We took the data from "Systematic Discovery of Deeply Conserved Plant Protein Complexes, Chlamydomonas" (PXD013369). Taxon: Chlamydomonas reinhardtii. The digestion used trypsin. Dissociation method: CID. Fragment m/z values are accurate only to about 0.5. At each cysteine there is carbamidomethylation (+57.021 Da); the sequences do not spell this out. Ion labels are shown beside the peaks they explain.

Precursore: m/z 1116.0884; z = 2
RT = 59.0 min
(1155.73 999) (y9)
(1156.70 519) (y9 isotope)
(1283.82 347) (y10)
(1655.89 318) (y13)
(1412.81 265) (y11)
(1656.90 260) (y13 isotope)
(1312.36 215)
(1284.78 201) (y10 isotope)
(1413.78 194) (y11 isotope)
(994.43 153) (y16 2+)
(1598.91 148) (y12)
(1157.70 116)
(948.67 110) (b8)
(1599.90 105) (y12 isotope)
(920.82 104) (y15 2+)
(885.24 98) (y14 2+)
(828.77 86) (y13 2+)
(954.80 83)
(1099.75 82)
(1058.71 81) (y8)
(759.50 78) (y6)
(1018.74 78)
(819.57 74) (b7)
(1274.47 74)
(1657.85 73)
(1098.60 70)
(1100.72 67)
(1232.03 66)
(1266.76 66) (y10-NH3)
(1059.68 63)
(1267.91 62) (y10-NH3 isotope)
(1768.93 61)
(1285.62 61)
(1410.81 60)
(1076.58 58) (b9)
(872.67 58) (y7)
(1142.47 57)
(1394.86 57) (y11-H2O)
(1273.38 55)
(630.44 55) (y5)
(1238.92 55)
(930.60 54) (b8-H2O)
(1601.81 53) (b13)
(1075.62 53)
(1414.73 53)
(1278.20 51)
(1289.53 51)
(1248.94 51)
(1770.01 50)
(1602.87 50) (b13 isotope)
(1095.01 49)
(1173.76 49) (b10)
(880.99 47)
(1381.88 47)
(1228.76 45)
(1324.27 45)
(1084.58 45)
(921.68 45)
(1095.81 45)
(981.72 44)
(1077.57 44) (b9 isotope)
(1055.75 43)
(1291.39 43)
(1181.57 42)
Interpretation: MLFALGWEKPWIEQIVDR (confidence 0.99)
Chemical formula: C106H159N25O26S; Theoretical neutral mass: 2230.1609 Da; Intensity explained: 68%; Bond coverage: 12 of 17; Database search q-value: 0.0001; Protein: Uncharacterized protein (CHLRE_16g651550v5, A8J9F6); Position in protein: 82-99; Order not fixed by the main ion series: M1-L2, Q14-R18